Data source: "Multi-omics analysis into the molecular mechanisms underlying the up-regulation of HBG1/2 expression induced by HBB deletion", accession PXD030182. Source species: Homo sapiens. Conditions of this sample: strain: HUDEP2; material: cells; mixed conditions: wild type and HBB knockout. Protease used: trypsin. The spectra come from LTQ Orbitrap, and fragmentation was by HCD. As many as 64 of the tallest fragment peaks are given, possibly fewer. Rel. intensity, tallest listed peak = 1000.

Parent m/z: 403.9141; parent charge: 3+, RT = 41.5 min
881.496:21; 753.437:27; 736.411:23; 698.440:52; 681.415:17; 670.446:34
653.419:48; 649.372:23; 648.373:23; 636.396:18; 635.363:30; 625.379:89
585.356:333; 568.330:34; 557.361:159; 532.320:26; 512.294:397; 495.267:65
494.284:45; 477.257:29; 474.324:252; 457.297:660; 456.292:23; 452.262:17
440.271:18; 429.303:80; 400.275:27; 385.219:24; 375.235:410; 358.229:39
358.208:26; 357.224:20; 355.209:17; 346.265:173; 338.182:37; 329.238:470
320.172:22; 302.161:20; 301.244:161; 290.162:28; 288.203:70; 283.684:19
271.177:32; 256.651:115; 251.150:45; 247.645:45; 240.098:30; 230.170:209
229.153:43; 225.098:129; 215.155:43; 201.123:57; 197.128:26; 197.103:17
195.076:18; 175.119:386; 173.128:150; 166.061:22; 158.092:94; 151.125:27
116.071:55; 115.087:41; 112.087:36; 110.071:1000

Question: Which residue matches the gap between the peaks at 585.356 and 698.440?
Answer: The gap comes to 113.084. The residue that fits is leucine or isoleucine (L/I), residue mass 113.084.

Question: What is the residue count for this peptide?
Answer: Its length is 8 residues.

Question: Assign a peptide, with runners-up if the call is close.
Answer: (tmt)-VQQLHSLR - very strong

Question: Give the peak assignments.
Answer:
175.119 y1 +R
288.203 y2 +L
375.235 y3 +S
512.294 y4 +H
256.651 y4++
625.379 y5 +L
753.437 y6 +Q
881.496 y7 +Q
329.238 b1 +(tmt)-V
457.297 b2 +Q
585.356 b3 +Q
698.440 b4 +L
158.092 y1-NH3
271.177 y2-NH3
357.224 y3-H2O
358.208 y3-NH3
494.284 y4-H2O
495.267 y4-NH3
247.645 y4-H2O++
736.411 y6-NH3
440.271 b2-NH3
568.330 b3-NH3
681.415 b4-NH3
301.244 a1
429.303 a2
557.361 a3
670.446 a4
173.128 internal SL-CO
197.103 internal HS-CO
201.123 internal SL
225.098 internal HS
251.150 internal LH
320.172 internal LHS-H2O
338.182 internal LHS
110.071 H immonium
112.087 R-NH3 immonium
230.170 intact tag

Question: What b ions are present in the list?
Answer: b1, b2, b3 and b4.

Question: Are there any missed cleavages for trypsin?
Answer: Missed sites: 0.

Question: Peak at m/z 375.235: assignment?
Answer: The peak at m/z 375.235 comes from y3, that is, the last 3 residues (SLR), charge 1+.